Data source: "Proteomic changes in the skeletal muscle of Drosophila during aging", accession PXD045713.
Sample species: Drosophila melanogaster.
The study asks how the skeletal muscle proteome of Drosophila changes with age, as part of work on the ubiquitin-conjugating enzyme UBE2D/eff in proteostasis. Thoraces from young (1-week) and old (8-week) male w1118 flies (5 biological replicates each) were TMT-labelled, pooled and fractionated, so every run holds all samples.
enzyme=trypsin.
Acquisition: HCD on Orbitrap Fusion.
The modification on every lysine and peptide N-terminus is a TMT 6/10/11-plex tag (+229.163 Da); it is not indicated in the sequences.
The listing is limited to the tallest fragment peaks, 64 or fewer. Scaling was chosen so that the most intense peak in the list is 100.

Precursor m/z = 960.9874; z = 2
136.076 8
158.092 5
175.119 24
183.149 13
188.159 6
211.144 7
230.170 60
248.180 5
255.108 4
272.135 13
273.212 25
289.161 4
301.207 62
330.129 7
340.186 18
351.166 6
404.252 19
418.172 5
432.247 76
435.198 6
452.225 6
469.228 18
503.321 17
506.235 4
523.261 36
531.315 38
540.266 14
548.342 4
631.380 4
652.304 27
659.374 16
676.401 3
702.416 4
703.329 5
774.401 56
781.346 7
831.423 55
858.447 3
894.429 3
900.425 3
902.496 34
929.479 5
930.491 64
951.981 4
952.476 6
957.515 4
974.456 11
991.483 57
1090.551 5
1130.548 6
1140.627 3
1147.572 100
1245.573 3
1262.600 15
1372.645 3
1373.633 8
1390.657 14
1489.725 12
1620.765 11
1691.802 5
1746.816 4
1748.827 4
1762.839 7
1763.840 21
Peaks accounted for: y1 = 175.12; y2 = 289.16; y3 = 452.23; y4 = 523.26; y5 = 652.30; y6 = 781.35; y7 = 894.43; y8 = 991.48; y9 = 1090.55; y10 = 1147.57; y11 = 1262.60; y12 = 1390.66; y13 = 1489.73; y14 = 1620.77; b1 = 301.21; b2 = 432.25; b3 = 531.32; b4 = 659.37; b5 = 774.40; b6 = 831.42; b7 = 930.49; b9 = 1140.63; y1-NH3 = 158.09; y2-NH3 = 272.14; y3-NH3 = 435.20; y4-NH3 = 506.24; y8-NH3 = 974.46; y10-NH3 = 1130.55; y11-NH3 = 1245.57; y12-H2O = 1372.65; y12-NH3 = 1373.63; a1 = 273.21; a2 = 404.25; a3 = 503.32; a4 = 631.38; a7 = 902.50; parent-H2O^2 = 951.98; parent-NH3^2 = 952.48; internal PI-CO = 183.15; internal PI = 211.14; internal EEA = 330.13; internal PIE = 340.19; internal PIEE = 469.23; internal PIEEA = 540.27; internal PIEEAY = 703.33; immonium Y = 136.08; intact tag = 230.17
Sequence: AMVQDGVPIEEAYNR
How sure: 99%
Mods: only the fixed ones
Chemical formula: C80[13C]4H134N21[15N]O27S
Monoisotopic mass: 1919.9614 Da
Precursor mass error: -0.6 ppm
Intensity explained: 91%
Backbone bonds with an ion: 14 of 14
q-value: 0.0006
Species: Drosophila melanogaster
Order not fixed by the main ion series: none